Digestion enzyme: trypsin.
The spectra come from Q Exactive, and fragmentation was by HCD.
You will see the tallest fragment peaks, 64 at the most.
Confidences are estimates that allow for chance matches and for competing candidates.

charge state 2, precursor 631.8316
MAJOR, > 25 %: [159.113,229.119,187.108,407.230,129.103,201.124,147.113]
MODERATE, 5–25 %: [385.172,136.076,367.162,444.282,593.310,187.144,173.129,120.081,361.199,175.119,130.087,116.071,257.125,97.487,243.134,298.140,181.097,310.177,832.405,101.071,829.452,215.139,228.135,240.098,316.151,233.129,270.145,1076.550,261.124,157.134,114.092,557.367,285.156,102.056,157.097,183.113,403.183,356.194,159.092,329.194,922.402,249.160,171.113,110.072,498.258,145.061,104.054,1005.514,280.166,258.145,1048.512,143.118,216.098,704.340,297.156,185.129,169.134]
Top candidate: SVAGVQQWPYK
Reliability: near certain
Mods: none; Formula: C59H87N15O16; Monoisotopic mass: 1261.6455 Da; Bonds covered: 6 of 10; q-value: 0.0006; Neutral mass: 1261.649 Da; Stretches of unproven order: S1-V2, G4-Q7
Annotated peaks: Q immonium = 101.071, y1-H2O = 129.103, y1-NH3 = 130.087, Y immonium = 136.076, y1 = 147.113, W immonium = 159.092, a2 = 159.113, b2 = 187.108, VAG internal = 228.135, b3 = 258.145, GVQ internal = 285.156, b4-H2O = 297.156, y2 = 310.177, VQQ internal = 356.194, y3 = 407.230, y4 = 593.310, y5-NH3 = 704.340, y6-NH3 = 832.405, y8 = 1005.514, y9 = 1076.550